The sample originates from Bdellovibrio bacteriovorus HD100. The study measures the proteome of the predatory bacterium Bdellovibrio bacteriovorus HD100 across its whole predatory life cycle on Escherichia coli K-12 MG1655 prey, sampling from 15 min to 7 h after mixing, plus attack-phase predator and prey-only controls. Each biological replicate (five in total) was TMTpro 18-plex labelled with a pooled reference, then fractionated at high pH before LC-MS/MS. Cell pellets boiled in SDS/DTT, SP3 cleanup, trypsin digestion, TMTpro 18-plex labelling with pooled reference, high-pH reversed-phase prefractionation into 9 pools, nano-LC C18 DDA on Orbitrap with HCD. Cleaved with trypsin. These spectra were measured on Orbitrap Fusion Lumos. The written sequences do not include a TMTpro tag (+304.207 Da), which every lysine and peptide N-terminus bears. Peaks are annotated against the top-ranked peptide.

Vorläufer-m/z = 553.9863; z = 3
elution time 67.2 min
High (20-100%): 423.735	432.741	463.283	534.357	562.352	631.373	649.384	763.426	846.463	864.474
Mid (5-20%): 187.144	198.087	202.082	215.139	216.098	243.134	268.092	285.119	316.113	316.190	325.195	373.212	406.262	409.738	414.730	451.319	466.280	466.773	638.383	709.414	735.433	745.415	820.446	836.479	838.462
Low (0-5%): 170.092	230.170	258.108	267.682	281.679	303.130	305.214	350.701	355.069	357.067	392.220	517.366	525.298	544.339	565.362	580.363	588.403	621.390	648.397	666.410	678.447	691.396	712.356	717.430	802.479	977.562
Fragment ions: 281.679 y2-H2O^2; 305.214 intact tag; 451.319 y1; 525.298 b2; 562.352 y2-H2O; 580.363 y2; 638.383 b3; 691.396 y3-H2O; 709.414 b4; 820.446 b5-H2O; 838.462 b5
Proposed peptide: YGIAEIEEK [near certain]
Modifications: only the fixed ones
Molecular formula: C63[13C]14H124N12[15N]4O23
Mass error: -0.3 ppm
Intensity explained: 21%
Bond coverage: 6 of 8
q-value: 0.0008
Source protein: UTP--glucose-1-phosphate uridylyltransferase (galF, Q6MGZ2)
Position in protein: 173-181
Species: Bdellovibrio bacteriovorus
Neutral mass: 1658.937 Da